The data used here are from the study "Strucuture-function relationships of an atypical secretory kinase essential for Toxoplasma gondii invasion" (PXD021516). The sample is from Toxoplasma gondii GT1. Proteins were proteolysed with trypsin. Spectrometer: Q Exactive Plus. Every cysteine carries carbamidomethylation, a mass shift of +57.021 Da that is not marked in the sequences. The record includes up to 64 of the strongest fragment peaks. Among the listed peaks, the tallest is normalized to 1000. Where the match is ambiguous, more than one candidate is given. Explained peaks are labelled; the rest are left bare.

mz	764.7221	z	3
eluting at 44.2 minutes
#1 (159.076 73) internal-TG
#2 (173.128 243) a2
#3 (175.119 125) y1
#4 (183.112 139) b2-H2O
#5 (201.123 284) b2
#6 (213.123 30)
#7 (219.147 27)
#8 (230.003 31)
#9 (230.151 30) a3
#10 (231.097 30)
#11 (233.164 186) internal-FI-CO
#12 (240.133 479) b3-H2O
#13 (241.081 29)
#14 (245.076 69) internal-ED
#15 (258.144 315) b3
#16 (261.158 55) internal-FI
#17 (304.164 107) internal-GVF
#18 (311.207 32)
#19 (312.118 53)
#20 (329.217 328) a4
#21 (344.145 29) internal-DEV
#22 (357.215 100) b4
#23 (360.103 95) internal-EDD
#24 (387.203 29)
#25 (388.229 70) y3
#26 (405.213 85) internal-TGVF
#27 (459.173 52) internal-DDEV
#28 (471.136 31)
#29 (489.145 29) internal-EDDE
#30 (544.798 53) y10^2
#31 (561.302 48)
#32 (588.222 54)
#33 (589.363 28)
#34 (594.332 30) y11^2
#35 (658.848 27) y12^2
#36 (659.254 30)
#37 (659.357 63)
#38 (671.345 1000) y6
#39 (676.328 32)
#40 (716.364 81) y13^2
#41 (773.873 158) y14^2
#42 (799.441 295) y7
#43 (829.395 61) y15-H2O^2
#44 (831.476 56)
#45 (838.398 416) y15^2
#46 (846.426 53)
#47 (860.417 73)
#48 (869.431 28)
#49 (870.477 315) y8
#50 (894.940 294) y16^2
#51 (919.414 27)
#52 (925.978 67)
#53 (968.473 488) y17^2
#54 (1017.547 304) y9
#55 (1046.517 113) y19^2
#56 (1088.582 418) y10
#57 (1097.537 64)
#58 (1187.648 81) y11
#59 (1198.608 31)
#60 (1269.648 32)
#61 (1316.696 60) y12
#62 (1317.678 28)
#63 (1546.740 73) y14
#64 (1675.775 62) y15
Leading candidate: VTGVFIEDDEVAFAKPGENVR, probability 0.99
Formula: C102H158N26O34 | Calculated mass: 2291.1434 Da | Precursor mass error: +0.5 ppm | Matched intensity: 88% | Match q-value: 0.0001 | Source protein: Putative elongation factor Tu (TGGT1_320570, S7UJX2) | Location: 429-449